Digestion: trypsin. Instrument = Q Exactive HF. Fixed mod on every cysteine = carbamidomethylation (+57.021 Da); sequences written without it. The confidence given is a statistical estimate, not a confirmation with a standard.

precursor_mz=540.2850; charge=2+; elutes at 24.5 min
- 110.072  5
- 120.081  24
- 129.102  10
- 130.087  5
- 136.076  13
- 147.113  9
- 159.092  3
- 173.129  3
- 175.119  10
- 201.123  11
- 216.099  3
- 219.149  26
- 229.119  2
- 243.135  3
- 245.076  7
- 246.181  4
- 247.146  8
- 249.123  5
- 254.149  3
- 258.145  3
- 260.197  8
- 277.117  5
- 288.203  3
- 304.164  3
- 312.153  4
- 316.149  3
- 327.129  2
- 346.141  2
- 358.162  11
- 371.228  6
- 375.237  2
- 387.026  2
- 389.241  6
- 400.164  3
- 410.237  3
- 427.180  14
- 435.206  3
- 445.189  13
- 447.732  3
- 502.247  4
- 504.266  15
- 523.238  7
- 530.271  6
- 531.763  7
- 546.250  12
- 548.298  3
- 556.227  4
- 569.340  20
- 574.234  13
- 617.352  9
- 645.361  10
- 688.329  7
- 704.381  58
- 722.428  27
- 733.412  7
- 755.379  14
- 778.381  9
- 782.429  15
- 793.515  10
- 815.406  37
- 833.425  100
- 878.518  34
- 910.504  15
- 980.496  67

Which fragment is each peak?
F immonium (120.081), y1-H2O (129.102), y1-NH3 (130.087), y1 (147.113), SI-CO internal (173.129), SI internal (201.123), a2 (219.149), ID internal (229.119), EI internal (243.135), DE internal (245.076), b2 (247.146), FE-CO internal (249.123), y2 (260.197), FE internal (277.117), SID internal (316.149), IDE internal (358.162), y3-H2O (371.228), y3 (389.241), y4 (504.266), y5 (617.352), y6 (704.381), y7-H2O (815.406), y7 (833.425), y8 (980.496)

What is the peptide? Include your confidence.
VFESIDEIK [0.99]

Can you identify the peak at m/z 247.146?
m/z 247.146 represents b2, namely the first 2 residues (VF), charge 1+.

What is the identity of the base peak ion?
At m/z 833.425 the ion is y7, which denotes the last 7 residues (ESIDEIK), charge 1+.